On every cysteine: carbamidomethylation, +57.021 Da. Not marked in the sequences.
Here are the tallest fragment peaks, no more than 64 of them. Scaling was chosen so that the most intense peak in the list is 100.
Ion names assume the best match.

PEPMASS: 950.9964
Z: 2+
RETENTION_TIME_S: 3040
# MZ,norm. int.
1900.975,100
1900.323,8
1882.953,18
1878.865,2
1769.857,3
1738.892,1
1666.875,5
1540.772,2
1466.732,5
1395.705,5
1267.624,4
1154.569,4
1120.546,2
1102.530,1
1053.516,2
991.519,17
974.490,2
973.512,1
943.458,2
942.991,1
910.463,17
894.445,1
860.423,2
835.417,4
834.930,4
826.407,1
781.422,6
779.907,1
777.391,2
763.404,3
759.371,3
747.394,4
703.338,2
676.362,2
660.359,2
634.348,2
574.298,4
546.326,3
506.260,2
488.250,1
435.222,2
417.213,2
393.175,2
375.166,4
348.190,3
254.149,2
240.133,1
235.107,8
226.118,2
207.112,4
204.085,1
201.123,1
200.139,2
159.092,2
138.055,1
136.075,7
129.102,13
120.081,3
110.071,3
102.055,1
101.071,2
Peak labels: 546.326 = y5 | 660.359 = y6 +N | 747.394 = y7 +S | 991.519 = y9 +PF | 1120.546 = y10 +E | 1267.624 = y11 +F | 1395.705 = y12 +K | 777.391 = y14++ +SA | 1666.875 = y15 +L | 235.107 = b2 +YA | 348.190 = b3 +L | 435.222 = b4 +S | 506.260 = b5 +A | 634.348 = b6 +K | 781.422 = b7 +F | 910.463 = b8 +E | 1154.569 = b10 +PF | 1540.772 = b14 | 834.930 = b15++ +Q | 1769.857 = b16 +T | 973.512 = y9-H2O | 974.490 = y9-NH3 | 417.213 = b4-H2O | 488.250 = b5-H2O | 763.404 = b7-H2O | 1466.732 = b13-NH3 | 826.407 = b15-NH3++ | 207.112 = a2 | 1900.975 = prec | 574.298 = internal-PFSNK | 101.071 = immonium Q | 102.055 = immonium E | 120.081 = immonium F | 136.075 = immonium Y
Best match: YALSAKFEPFSNKGQTL - 0.99
Mods: none | Chemical formula: C88H133N21O26 | Theoretical neutral mass: 1899.9731 Da | Bond coverage: 13 of 16 | Protein match: Calreticulin (Calr, P14211) | Species: Mus musculus | Neutral mass: 1899.978 Da

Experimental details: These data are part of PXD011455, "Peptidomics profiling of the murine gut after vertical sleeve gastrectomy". The sample material stems from Mus musculus. Sample details: extract: 80% acetonitrile supernatant, HLB solid phase extraction, reduced and alkylated peptides. Data were acquired on peptides that had not been treated with a protease. Instrument used: Q Exactive.